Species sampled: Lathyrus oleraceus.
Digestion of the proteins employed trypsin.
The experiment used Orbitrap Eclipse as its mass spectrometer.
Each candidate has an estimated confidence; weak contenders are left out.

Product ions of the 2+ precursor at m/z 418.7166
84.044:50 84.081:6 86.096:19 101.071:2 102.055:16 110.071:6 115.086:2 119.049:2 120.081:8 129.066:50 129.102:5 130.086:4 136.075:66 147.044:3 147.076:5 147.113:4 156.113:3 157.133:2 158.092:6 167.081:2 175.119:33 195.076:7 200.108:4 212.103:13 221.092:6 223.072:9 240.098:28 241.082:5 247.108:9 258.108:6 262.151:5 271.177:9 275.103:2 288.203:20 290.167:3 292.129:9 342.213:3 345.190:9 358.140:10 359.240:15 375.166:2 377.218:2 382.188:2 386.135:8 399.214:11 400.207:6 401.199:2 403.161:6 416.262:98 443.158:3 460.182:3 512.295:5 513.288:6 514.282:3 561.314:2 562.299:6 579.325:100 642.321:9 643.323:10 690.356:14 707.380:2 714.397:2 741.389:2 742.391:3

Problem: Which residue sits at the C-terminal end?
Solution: Residue: arginine (R).

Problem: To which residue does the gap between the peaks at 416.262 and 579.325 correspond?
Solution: Observed difference: 163.063. Matching residue: tyrosine (Y). Residue mass: 163.063.

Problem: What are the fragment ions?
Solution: 175.119 (y(1) +R) | 288.203 (y(2) +L) | 359.240 (y(3) +A) | 416.262 (y(4) +G) | 579.325 (y(5) +Y) | 290.167 (y(5)++) | 707.380 (y(6) +Q) | 258.108 (b(2) +EQ) | 158.092 (y(1)-NH3) | 271.177 (y(2)-NH3) | 342.213 (y(3)-NH3) | 562.299 (y(5)-NH3) | 690.356 (y(6)-NH3) | 240.098 (b(2)-H2O) | 241.082 (b(2)-NH3) | 403.161 (b(3)-H2O) | 460.182 (b(4)-H2O) | 102.055 (a(1)) | 129.066 (int. GA) | 221.092 (int. YG) | 292.129 (int. QY) | 84.044 (immonium E-H2O) | 86.096 (immonium L/I) | 101.071 (immonium Q) | 136.075 (immonium Y)

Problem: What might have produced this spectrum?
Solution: EQYGALR
Reliability: 99%

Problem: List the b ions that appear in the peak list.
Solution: b2.

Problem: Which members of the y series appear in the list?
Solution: y1, y2, y3, y4, y5 and y6.